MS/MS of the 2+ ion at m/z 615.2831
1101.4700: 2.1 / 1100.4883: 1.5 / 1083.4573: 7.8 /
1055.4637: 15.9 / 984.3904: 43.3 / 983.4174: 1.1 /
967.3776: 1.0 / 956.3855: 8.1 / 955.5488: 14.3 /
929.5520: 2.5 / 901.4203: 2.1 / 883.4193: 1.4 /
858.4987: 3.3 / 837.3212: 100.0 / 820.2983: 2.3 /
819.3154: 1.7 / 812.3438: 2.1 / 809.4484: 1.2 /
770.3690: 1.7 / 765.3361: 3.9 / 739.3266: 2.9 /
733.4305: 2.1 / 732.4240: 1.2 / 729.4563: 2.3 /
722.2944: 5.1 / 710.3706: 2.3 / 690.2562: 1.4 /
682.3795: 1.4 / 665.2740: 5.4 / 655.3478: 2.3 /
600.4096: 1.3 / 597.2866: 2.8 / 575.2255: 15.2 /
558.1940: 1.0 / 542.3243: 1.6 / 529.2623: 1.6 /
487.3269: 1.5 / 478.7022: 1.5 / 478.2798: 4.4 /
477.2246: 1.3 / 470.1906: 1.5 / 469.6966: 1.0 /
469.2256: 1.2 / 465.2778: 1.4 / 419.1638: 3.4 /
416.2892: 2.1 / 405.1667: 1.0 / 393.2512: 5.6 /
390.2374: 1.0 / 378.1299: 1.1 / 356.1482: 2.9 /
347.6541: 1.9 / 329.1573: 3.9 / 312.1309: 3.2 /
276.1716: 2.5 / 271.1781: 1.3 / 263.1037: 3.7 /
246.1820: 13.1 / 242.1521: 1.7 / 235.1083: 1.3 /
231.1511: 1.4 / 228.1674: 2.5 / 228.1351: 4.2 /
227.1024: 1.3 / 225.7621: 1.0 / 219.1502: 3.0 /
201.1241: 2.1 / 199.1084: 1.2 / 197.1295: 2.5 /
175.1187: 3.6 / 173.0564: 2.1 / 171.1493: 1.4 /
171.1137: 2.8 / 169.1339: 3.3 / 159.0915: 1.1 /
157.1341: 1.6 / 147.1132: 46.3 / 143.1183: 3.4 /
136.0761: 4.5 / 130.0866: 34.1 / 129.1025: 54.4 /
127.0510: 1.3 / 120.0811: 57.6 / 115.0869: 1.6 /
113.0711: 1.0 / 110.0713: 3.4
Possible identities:
  GDRMDFDFVK (prob. 99%)
Molecular formula: C54H80N14O17S
Calculated mass: 1228.5547 Da
Precursor error: -2.4 ppm
Share of listed intensity explained: 75%
Backbone bonds with an ion: 8 of 9
Stretches of unproven order: G1-D2
Interpreted peaks: 120.0811 = imm(F), 129.1025 = y1-H2O, 130.0866 = y1-NH3, 147.1132 = y1, 173.0564 = b2, 235.1083 = internal DF-CO, 246.1820 = y2, 263.1037 = internal DF, 312.1309 = b3-NH3, 329.1573 = b3, 378.1299 = internal DFD, 393.2512 = y3, 419.1638 = b7++, 529.2623 = y8++, 558.1940 = b5-NH3, 575.2255 = b5, 655.3478 = y5, 722.2944 = b6, 770.3690 = y6, 819.3154 = b7-H2O, 820.2983 = b7-NH3, 837.3212 = b7, 901.4203 = y7, 984.3904 = b8, 1055.4637 = a9, 1083.4573 = b9
Another precursor seems to contribute: FKPEEIAGIVK (2+), giving 276.1716 = b2, 416.2892 = y4, 487.3269 = y5, 600.4096 = y6, 729.4563 = y7, 858.4987 = y8, 955.5488 = y9

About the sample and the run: Digestion protease: trypsin. Fragmentation was done with HCD.